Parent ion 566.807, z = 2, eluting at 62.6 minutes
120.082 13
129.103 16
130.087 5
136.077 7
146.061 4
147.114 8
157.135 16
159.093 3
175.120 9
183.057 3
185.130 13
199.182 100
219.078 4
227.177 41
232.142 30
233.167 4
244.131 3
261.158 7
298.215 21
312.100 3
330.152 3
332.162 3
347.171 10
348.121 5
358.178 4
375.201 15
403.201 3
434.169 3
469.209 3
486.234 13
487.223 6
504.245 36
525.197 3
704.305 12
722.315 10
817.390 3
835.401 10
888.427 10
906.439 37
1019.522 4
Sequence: LIALW(diox)ENNK - probable, 90%
Modified residues: dioxidation on W5
Elemental formula: C51H81N13O16
Calculated mass: 1131.5924 Da
Intensity explained: 80%
Cleavages seen: 8 of 8
Ions assigned:
120.082 13 n/a
129.103 16 y1-H2O+
130.087 5 y1-NH3+
136.077 7 n/a
146.061 4 n/a
147.114 8 y1+
157.135 16 IA-CO internal
159.093 3 immonium W
175.120 9 n/a
183.057 3 n/a
185.130 13 IA internal
199.182 100 a2+
219.078 4 n/a
227.177 41 b2+
232.142 30 n/a
233.167 4 n/a
244.131 3 y2-NH3+
261.158 7 y2+
298.215 21 b3+
312.100 3 n/a
330.152 3 n/a
332.162 3 LW(diox) internal
347.171 10 n/a
348.121 5 W(diox)E internal
358.178 4 y3-NH3+
375.201 15 y3+
403.201 3 ALW(diox) internal
434.169 3 n/a
469.209 3 n/a
486.234 13 y4-H2O+
487.223 6 y4-NH3+
504.245 36 y4+
525.197 3 n/a
704.305 12 y5-H2O+
722.315 10 y5+
817.390 3 y6-H2O+
835.401 10 y6+
888.427 10 y7-H2O+
906.439 37 y7+
1019.522 4 y8+

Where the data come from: Sample source (organism): Bombyx mori. Conditions of this sample: material: whole animal; time: egg, freshly laid (white); stage: egg. Peptides were produced with trypsin as the protease. Tandem mass spectra were obtained on Orbitrap Exploris 480 by means of HCD fragmentation.